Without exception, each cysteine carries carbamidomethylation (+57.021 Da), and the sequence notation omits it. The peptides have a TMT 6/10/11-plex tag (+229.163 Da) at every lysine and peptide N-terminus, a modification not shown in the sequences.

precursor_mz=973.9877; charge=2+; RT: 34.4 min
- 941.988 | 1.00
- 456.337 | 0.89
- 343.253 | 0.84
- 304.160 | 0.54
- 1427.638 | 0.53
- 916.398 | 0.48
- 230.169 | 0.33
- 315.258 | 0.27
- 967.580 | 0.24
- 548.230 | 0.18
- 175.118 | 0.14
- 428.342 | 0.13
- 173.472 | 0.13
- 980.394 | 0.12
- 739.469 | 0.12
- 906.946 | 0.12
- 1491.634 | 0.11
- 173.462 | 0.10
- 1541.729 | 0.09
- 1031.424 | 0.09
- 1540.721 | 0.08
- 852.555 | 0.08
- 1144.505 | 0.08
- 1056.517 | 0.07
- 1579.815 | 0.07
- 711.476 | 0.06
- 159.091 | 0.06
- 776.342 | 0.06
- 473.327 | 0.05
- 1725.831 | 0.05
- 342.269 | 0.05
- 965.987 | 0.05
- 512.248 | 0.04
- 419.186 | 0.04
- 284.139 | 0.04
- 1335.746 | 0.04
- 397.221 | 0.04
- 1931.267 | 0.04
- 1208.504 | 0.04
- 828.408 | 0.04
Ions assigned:
  175.118 y1
  304.160 y2
  419.186 y3
  548.230 y4
  776.342 y6
  980.394 y8
  1208.504 y10
  1491.634 y12
  343.253 b1
  456.337 b2
  739.469 b4
  852.555 b5
  967.580 b6
  916.398 y8-CH4SO
  1031.424 y9-CH4SO
  1144.505 y10-CH4SO
  1427.638 y12-CH4SO
  1540.721 y13-CH4SO
  1335.746 b10-CH4SO
  1579.815 b12-CH4SO
  315.258 a1
  428.342 a2
  711.476 a4
  941.988 p-CH4SO++
  284.139 internal-PW
  397.221 internal-LPW
  512.248 internal-PWLD
  159.091 imm. W
  230.169 intact tag
  1541.729 y13-CH4SO iso1
Putative IDs:
1) LLPWLDGM[Oxidation]LDEDER	99%
Formula: C83[13C]4H136N19[15N]O28S; Calculated monoisotopic mass: 1945.9658 Da; Error: -2.6 ppm; Share of listed intensity explained: 91%; Backbone bonds with an ion: 10 of 13; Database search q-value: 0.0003; Species: Chaetomium thermophilum; Measured neutral mass: 1945.961 Da; Residues the ladder does not order: P3-W4, G7-M8, L9-D10

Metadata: Organism(s): Thermochaetoides thermophila. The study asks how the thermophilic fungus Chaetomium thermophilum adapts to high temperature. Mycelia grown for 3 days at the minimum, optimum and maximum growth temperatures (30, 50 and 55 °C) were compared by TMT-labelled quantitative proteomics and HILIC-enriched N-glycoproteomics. Conditions of this sample: strain: CGMCC 3.17990; material: mycelium; medium: CCM medium; time: 3 days growth; temperature: 30, 50 and 55 °C mixed in one TMT set; fraction: 11. The sample was digested using trypsin. Mass spectrometer Q Exactive Plus, fragmentation HCD.